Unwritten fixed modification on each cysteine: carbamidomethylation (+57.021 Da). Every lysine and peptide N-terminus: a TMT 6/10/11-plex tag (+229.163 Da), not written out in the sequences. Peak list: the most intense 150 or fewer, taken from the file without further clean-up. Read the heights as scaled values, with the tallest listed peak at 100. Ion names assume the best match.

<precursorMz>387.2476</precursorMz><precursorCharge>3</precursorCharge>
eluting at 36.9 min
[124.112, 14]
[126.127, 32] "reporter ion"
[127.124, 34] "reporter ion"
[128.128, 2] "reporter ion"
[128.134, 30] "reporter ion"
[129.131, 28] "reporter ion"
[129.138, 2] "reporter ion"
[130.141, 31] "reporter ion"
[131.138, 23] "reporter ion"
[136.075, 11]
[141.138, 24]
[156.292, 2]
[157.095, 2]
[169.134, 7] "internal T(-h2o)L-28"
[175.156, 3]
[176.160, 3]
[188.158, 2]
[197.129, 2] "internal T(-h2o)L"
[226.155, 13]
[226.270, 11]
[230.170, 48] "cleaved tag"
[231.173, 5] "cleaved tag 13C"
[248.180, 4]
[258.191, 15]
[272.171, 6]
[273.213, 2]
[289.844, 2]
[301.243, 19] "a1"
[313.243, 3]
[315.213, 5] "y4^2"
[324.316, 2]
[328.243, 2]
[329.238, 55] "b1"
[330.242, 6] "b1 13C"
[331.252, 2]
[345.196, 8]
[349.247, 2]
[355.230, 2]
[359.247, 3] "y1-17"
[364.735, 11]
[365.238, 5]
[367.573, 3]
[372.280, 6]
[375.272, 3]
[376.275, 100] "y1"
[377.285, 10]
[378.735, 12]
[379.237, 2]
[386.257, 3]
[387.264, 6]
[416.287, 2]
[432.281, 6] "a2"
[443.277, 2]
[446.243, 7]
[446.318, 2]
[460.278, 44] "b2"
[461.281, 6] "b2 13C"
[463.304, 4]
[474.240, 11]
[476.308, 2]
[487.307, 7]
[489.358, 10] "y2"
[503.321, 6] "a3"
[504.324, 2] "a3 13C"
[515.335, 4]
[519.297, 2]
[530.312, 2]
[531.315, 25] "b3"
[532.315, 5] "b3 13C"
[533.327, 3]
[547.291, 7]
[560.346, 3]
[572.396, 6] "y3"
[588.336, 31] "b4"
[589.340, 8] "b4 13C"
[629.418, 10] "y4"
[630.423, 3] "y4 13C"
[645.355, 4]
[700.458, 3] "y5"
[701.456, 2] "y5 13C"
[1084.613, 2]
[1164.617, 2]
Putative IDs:
#1 VMAGT(-h2o)LK - highly likely
Modifications: dehydration on T5
Share of listed intensity explained: 69%
Bond coverage: 6 of 6
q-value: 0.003
Source protein: Pescadillo homolog (PES1, O00541)
Residues whose order the peaks leave open: none

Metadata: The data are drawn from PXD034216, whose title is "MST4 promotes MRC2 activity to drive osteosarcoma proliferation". The sample originates from Homo sapiens. Conditions of this sample: strain: SaOS-2; material: osteosarcoma cells; tmt mix: MST4 overexpression and empty vector control, three replicates each. Protease for the digest: trypsin. The spectra come from Orbitrap Fusion, and fragmentation was by HCD.